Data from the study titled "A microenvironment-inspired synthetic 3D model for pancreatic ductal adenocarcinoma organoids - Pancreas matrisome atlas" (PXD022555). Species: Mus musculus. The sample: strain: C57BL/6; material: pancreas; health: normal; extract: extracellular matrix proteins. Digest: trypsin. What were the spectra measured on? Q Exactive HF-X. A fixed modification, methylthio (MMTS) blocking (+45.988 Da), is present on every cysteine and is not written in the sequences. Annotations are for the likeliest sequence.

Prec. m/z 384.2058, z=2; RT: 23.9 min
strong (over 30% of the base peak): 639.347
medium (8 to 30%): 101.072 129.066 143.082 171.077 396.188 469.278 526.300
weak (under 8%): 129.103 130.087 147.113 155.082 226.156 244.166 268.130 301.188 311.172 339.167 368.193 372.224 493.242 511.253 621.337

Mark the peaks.
y7 at 639.35, a2 at 101.07, internal PGSPG at 396.19, b2 at 129.07, y3 at 301.19, y2 at 244.17, y1-H2O at 129.10, y1 at 147.11, y7-H2O^2 at 311.17, internal PGSP at 339.17, y2-H2O at 226.16, internal PGSPGP at 493.24, internal PG at 155.08, y7-H2O at 621.34, y1-NH3 at 130.09

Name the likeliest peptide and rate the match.
GAPGSPGPK
Conf.: high, 98%
Next best: n/a

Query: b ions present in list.
b2.